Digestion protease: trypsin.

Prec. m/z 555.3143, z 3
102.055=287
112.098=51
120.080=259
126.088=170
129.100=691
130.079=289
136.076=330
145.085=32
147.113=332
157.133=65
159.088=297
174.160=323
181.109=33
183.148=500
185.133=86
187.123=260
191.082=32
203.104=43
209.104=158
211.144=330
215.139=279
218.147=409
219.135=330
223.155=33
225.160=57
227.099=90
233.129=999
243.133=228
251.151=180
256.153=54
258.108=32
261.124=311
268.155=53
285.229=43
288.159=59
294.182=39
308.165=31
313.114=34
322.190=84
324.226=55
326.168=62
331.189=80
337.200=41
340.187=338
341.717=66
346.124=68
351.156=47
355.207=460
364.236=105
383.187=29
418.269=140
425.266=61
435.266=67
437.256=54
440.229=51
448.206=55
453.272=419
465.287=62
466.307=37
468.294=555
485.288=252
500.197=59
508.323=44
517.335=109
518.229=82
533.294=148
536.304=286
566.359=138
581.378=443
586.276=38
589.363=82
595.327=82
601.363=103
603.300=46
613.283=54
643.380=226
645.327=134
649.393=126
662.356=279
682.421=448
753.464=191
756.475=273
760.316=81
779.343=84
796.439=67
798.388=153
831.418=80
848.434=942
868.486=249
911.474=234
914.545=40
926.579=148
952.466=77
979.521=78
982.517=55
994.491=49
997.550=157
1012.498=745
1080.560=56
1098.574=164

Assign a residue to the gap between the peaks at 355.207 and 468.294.
Peak-to-peak difference 113.087; matches leucine or isoleucine (L/I), residue mass 113.084.

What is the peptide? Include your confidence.
LPIELTEDATILHAK
Est. probability: 0.98
Next best: nothing close

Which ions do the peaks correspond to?
E immonium 102.055; y1 147.113; a2 183.148; b2 211.144; y2 218.147; internal LHA 322.190; b3 324.226; y3-18 337.200; internal PIE 340.187; y6^2+ 341.717; internal TED 346.124; y3 355.207; internal ILH 364.236; b4-18 435.266; b4 453.272; y4 468.294; b5 566.359; y5 581.378; b6-18 649.393; y12-17^2+ 662.356; y6 682.421; y7 753.464; b7 796.439; y8 868.486; b8 911.474; y9-18 979.521; b9 982.517; y9 997.550; y10-18 1080.560; y10 1098.574

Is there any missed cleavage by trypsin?
Count: 0.

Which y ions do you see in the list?
y1, y2, y3, y4, y5, y6, y7, y8, y9 and y10.